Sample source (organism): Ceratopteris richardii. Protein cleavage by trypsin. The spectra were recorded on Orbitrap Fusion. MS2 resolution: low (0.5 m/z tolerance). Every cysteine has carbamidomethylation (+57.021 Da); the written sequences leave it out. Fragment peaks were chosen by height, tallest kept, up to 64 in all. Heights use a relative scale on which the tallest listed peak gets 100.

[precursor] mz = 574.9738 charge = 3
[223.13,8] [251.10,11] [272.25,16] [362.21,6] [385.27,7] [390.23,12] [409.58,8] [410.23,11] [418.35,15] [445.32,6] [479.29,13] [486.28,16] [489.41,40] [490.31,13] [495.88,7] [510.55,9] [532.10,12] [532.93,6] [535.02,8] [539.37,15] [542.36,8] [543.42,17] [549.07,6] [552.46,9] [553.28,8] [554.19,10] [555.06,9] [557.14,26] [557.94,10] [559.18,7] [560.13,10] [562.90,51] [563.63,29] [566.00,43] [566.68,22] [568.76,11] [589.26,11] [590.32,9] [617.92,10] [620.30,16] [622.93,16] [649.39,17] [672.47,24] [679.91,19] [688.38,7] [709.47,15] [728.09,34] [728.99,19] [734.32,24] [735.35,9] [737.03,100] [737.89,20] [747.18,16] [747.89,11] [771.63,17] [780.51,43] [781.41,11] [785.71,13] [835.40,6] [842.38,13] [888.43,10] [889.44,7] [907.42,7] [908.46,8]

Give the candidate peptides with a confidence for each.
  YSEVKPALTNMVTAAK - 99%

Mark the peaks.
223.13,a2
251.10,b2
362.21,b3-H2O
390.23,y4
418.35,y8(2+)
479.29,b4
489.41,y5
490.31,y5 M+1
510.55,y10(2+)
543.42,b10-H2O(2+)
552.46,b10(2+)
589.26,b5-H2O
617.92,b11(2+)
620.30,y6
622.93,y12(2+)
672.47,y13(2+)
728.09,y14-H2O(2+)
734.32,y7
735.35,y7 M+1
737.03,y14(2+)
780.51,y15(2+)
835.40,y8
888.43,b8
889.44,b8 M+1

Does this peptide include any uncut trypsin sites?
None were missed.